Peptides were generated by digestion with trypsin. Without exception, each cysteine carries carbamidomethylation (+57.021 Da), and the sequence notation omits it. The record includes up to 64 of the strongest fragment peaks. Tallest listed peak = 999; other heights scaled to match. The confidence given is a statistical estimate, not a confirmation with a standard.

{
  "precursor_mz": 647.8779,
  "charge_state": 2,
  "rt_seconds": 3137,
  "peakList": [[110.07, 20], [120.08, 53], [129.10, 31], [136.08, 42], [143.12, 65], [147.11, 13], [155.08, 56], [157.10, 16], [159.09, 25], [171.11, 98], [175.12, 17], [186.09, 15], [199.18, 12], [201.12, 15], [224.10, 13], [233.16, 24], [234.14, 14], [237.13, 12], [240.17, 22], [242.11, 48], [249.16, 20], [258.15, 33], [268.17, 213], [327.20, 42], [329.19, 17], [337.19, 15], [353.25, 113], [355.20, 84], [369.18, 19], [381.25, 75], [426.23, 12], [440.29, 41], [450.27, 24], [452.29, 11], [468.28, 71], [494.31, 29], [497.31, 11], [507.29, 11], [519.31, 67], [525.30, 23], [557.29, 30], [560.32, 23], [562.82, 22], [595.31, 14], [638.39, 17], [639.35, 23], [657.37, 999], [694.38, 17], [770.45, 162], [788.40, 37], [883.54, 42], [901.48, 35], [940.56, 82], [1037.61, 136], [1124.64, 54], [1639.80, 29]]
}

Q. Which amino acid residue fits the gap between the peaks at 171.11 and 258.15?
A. Between the peaks lies a gap of 87.04, matching serine (S), for which the residue mass is 87.03.

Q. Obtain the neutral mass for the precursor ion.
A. Applying (m/z − 1.00728) × 2 yields 1293.741 Da.

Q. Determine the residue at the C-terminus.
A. It is arginine (R).

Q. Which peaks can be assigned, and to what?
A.
143.12 → a2
155.08 → int. PG
171.11 → b2
175.12 → y1
224.10 → int. SPG-H2O
242.11 → int. SPG
258.15 → b3
268.17 → int. PGL
327.20 → a4
329.19 → y7++
337.19 → b4-H2O
355.20 → b4
381.25 → int. PGLI
426.23 → int. PGTGI
497.31 → a6
507.29 → b6-H2O
519.31 → y11++
525.30 → b6
560.32 → y6
562.82 → y12++
638.39 → b7
639.35 → y7-H2O
657.37 → y7
770.45 → y8
883.54 → y9
940.56 → y10
1037.61 → y11
1124.64 → y12

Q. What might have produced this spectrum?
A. AVSPGLIPGTGIGR (0.99)

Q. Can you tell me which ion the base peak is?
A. m/z 657.37 = y7; the last 7 residues (PGTGIGR), charge 1+.

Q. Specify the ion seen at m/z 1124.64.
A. m/z 1124.64: y12, the last 12 residues (SPGLIPGTGIGR), charge 1+.

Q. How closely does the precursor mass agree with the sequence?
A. Against the calculated m/z of 647.8775, the error is +0.6 ppm.